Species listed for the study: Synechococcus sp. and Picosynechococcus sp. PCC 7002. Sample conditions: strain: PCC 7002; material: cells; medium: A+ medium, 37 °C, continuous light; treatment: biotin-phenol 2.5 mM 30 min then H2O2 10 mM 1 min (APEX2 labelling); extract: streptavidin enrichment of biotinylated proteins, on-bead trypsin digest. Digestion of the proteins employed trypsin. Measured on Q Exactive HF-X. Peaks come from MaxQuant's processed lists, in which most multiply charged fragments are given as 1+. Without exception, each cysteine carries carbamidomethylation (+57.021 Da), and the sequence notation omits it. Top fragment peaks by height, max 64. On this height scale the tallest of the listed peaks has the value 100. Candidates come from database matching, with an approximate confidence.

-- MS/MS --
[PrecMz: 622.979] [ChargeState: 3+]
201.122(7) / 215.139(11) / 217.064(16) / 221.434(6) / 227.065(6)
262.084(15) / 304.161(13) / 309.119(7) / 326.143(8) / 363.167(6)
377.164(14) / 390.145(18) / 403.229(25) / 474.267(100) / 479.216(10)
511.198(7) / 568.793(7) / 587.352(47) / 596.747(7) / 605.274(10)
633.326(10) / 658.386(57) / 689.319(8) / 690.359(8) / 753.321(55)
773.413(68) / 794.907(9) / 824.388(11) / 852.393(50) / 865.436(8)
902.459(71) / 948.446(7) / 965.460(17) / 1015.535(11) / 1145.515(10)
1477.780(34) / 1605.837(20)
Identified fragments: y2 304.16 | y3 403.23 | y4 474.27 | y5 587.35 | y6 658.39 | y7 773.41 | y8 902.46 | y9 1015.54 | y11^2 633.33 | y13 1477.78 | y14 1605.84 | b2 262.08 | b3 390.15 | b6 753.32 | b7 852.39 | b8 965.46 | y14-17^2 794.91 | b3-64 326.14 | b6-64 689.32 | b8-17 948.45 | a7 824.39
Ranking:
- M[Oxidation]NQVLEVLEDALAVER with a sodium ion in place of a proton (+21.982 Da); the site is not settled [probable]
Source protein: Protein Thf1 (thf1, B1XHY6)